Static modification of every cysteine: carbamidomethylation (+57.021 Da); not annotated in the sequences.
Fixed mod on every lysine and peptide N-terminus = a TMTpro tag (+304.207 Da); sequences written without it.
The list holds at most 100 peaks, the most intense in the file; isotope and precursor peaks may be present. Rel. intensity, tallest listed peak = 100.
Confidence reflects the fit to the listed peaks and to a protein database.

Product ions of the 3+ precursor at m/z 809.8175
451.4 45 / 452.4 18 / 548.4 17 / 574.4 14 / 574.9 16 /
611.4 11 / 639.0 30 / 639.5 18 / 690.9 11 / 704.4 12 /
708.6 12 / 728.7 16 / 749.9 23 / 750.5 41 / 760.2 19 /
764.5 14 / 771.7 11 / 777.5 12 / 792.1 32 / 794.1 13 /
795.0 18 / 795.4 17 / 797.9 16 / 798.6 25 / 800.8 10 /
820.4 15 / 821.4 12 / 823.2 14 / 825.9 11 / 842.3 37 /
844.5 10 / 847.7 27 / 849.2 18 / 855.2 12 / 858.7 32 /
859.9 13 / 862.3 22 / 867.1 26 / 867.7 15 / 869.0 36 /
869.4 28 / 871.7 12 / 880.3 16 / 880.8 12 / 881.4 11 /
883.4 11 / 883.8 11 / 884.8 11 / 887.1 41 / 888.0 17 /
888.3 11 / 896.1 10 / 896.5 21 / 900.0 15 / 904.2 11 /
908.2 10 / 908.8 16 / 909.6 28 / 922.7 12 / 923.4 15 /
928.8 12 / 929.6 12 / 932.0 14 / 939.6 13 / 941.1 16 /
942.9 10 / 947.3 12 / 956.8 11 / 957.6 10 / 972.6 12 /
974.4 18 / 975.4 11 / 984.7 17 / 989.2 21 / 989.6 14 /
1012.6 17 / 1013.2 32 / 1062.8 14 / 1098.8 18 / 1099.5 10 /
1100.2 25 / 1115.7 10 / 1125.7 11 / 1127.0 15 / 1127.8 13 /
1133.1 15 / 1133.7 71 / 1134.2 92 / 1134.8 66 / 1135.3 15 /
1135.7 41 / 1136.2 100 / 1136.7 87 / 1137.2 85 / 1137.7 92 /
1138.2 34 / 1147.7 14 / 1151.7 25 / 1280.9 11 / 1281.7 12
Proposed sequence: VSFLSALEEYTKK
How sure: firm, 99%
Lower-ranked matches: none in contention
Modified residues: only the fixed ones
Formula: C94[13C]21H186N18[15N]6O31
Monoisotopic mass: 2426.4242 Da
Matched intensity: 10%
Bonds covered: 7 of 12
Protein match: Apolipoprotein A-I (APOA1, F7FQM7)
Position in protein: 251-263
Protein's organism: Macaca mulatta
Precursor neutral mass: 2426.431 Da
Order not shown by the fragments: S2-A6, L7-E8
What each peak is:
451.4 y1+
909.6 b6+
1151.7 b8+
989.2 b12++
760.2 y7++
452.4 y1+ isotope
984.7 y3+
1012.6 y12++
1147.7 y4+
1280.9 b9+
883.8 y2+

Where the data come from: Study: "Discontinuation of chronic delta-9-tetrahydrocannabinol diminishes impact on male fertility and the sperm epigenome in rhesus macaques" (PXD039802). Species: Macaca mulatta. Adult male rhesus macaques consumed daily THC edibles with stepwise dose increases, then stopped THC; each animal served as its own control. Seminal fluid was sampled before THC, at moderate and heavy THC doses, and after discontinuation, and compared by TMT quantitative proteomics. Experimental condition: run type: fraction series; material: seminal fluid; mixed conditions: pre-THC, moderate THC, heavy THC and post-discontinuation samples plus pooled reference. The proteins had been digested by trypsin. Instrument = Orbitrap Fusion. Expect fragment mass errors of up to 0.5 m/z.